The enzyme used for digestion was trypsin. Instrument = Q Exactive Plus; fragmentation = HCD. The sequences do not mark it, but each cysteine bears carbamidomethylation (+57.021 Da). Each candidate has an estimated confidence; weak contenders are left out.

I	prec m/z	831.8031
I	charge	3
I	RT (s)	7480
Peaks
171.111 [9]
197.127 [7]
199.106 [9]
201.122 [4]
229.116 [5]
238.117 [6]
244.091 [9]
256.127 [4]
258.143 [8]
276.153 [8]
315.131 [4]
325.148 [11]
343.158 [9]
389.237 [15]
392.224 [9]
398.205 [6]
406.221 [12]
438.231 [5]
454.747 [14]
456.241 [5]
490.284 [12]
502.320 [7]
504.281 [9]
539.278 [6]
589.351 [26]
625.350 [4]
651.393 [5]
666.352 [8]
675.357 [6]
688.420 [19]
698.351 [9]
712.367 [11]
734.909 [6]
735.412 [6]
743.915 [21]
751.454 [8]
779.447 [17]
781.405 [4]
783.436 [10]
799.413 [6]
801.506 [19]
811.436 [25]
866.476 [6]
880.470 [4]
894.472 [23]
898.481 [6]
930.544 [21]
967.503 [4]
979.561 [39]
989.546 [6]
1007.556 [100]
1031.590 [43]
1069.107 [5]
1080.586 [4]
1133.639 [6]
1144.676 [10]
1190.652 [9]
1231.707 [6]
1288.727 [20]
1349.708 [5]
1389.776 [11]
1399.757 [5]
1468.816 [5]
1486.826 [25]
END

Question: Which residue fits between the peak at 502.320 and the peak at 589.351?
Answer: Difference 87.031, in line with serine (S) (residue mass 87.032).

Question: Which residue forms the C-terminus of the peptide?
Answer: Lysine (K)

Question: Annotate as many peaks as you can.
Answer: 171.111 int(PT-CO), 197.127 int(VP), 199.106 int(PT), 201.122 a2, 229.116 b2, 238.117 int(PTG-H2O), 244.091 int(DGA), 256.127 int(PTG), 258.143 a3, 276.153 y2, 343.158 int(PTGS), 389.237 y3, 406.221 b8²⁺, 454.747 b9²⁺, 456.241 int(PTGSL), 502.320 y4, 504.281 b10²⁺, 539.278 int(PVPTGS), 589.351 y5, 666.352 b14-H2O²⁺, 675.357 b14²⁺, 688.420 y6, 712.367 b7, 734.909 y14-H2O²⁺, 735.412 y14-H2O²⁺+i, 743.915 y14²⁺, 783.436 a8, 801.506 y7, 811.436 b8, 894.472 b18-H2O²⁺, 930.544 y8, 979.561 a10, 989.546 b10-H2O, 1007.556 b10, 1031.590 y9, 1069.107 y20²⁺, 1144.676 y10, 1190.652 y23²⁺, 1231.707 y11, 1288.727 y12, 1349.708 b14, 1389.776 y13, 1468.816 y14-H2O, 1486.826 y14

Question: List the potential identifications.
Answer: LDGAAQRVPVPTGSLTELVSILEK (secure, 99%)

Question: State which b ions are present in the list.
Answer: b2, b7, b8, b9, b10 and b14.

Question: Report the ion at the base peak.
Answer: Assignment for m/z 1007.556: b10, i.e. the first 10 residues (LDGAAQRVPV), charge 1+.